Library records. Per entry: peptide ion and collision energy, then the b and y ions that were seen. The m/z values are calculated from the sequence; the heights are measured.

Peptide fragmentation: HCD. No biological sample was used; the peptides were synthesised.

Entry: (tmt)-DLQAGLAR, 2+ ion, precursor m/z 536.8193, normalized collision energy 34
175.12 100% (y1)
246.16 9% (y2)
345.20 54% (b1)
359.24 2% (y3)
416.26 9% (y4)
458.28 17% (b2)
487.30 18% (y5)
586.34 39% (b3)
615.36 13% (y6)
657.38 22% (b4)
714.40 93% (b5)
728.44 74% (y7)
827.48 66% (b6)
898.52 43% (b7)

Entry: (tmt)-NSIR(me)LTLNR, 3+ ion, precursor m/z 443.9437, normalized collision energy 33
175.12 81% (y1)
289.16 11% (y2)
344.21 13% (b1)
357.73 37% (b4++)
402.25 21% (y3)
414.27 13% (b5++)
431.25 77% (b2)
464.79 60% (b6++)
493.81 22% (y8++)
503.29 67% (y4)
521.33 44% (b7++)
544.33 46% (b3)
578.36 100% (b8++)
616.38 75% (y5)

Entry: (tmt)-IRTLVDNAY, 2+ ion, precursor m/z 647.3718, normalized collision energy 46
182.08 40% (y1)
253.12 6% (y2)
343.25 44% (b1)
357.25 12% (b4++)
406.78 10% (b5++)
464.29 100% (b6++)
521.32 13% (b7++)
600.40 7% (b3)
713.49 10% (b4)
812.56 5% (b5)
927.58 27% (b6)
1041.63 6% (b7)

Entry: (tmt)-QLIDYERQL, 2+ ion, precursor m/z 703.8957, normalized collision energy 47
132.10 7% (y1)
260.16 4% (y2)
358.23 100% (b1)
416.26 18% (y3)
471.31 57% (b2)
545.30 4% (y4)
574.32 2% (b7++)
584.40 16% (b3)
699.42 65% (b4)
708.37 29% (y5)
823.39 5% (y6)
862.49 5% (b5)
936.48 4% (y7)
991.53 3% (b6)
1049.56 2% (y8)

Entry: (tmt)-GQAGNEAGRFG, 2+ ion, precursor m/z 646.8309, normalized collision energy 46
223.11 46% (y2)
287.19 62% (b1)
379.21 9% (y3)
415.25 100% (b2)
436.23 15% (y4)
486.29 58% (b3)
507.27 65% (y5)
535.78 3% (b9++)
543.31 66% (b4)
636.31 8% (y6)
657.35 93% (b5)
750.35 5% (y7)
786.39 44% (b6)
807.37 13% (y8)
857.43 9% (b7)
878.41 12% (y9)
914.45 12% (b8)
1006.47 3% (y10)

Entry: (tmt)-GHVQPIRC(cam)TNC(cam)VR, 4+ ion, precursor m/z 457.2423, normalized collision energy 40
175.12 39% (y1)
212.63 15% (b2++)
262.16 2% (b3++)
274.19 4% (y2)
287.19 33% (b1)
326.19 7% (b4++)
424.25 100% (b2)
434.22 6% (y3)
435.22 2% (y10+++)
483.22 4% (y7++)
523.32 19% (b3)
539.77 4% (y8++)
548.26 7% (y4)
588.29 40% (y9++)
649.31 6% (y5)
651.38 4% (b4)
652.32 5% (y10++)
701.86 2% (y11++)
809.34 16% (y6)

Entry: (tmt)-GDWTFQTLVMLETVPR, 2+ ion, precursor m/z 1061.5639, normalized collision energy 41
175.12 17% (y1)
272.17 34% (y2)
287.19 12% (b1)
371.24 9% (y3)
402.22 100% (b2)
472.29 23% (y4)
588.30 18% (b3)
601.33 4% (y5)
689.35 26% (b4)
714.41 4% (y6)
836.41 14% (b5)
845.45 5% (y7)
944.52 4% (y8)
964.47 11% (b6)
1057.61 4% (y9)
1065.52 10% (b7)
1158.66 3% (y10)
1178.60 5% (b8)
1277.67 3% (b9)
1286.71 2% (y11)
1433.78 2% (y12)
1534.83 1% (y13)

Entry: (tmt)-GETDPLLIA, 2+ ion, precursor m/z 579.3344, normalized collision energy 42
203.14 11% (y2)
287.19 3% (b1)
416.23 8% (b2)
517.28 9% (b3)
632.31 100% (b4)
641.39 4% (y6)
729.36 25% (b5)
842.45 35% (b6)
955.53 4% (b7)

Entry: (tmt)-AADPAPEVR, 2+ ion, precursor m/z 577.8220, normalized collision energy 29
175.12 5% (y1)
274.19 24% (y2)
301.21 3% (b1)
372.24 2% (b2)
487.27 100% (b3)
500.28 1% (y4)
655.36 8% (b5)
668.37 95% (y6)
783.40 1% (y7)
854.44 2% (y8)
881.46 15% (b7)
980.53 2% (b8)

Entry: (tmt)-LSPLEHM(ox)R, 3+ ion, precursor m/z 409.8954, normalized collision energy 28
175.12 6% (y1)
230.11 11% (y3++)
294.63 2% (y4++)
322.15 7% (y2)
343.25 8% (b1)
399.70 3% (y6++)
430.29 100% (b2)
443.22 2% (y7++)
453.77 5% (b6++)
459.21 22% (y3)
588.26 22% (y4)
640.42 25% (b4)
701.34 4% (y5)
769.47 13% (b5)